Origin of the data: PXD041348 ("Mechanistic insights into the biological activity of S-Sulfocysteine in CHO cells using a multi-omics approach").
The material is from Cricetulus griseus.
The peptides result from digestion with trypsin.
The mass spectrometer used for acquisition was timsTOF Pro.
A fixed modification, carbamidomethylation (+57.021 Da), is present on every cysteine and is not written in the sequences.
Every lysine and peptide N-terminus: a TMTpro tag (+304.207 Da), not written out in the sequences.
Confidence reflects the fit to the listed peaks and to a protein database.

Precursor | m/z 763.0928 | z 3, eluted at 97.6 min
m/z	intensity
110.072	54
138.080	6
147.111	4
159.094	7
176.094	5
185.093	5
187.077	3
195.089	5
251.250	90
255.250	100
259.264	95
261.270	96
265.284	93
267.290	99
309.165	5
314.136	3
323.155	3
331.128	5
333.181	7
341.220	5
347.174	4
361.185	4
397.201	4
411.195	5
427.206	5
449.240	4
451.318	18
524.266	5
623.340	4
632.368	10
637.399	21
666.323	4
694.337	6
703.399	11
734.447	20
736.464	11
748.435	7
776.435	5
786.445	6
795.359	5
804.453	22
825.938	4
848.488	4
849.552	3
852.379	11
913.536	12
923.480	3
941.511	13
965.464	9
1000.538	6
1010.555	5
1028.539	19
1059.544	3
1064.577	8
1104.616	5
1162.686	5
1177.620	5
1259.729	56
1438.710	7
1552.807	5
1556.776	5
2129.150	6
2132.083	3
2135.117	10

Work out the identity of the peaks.
451.318: y(1)
637.399: y(2)
736.464: y(3)
849.552: y(4)
1162.686: y(7)
1259.729: y(8)
632.368: b(5)
703.399: b(6)
804.453: b(7)
941.511: b(8)
1028.539: b(9)
1438.710: b(13)
825.938: b(15) 2+
786.445: b(7)-H2O
314.136: internal PTD
623.340: internal PPTDLV
110.072: Imm-H
159.094: Imm-W

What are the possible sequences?
AAGAGATHSPPTDLVWK - firm

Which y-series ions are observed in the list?
y1, y2, y3, y4, y7 and y8.

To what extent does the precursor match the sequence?
Against the calculated m/z of 763.0945, the error is -2.3 ppm.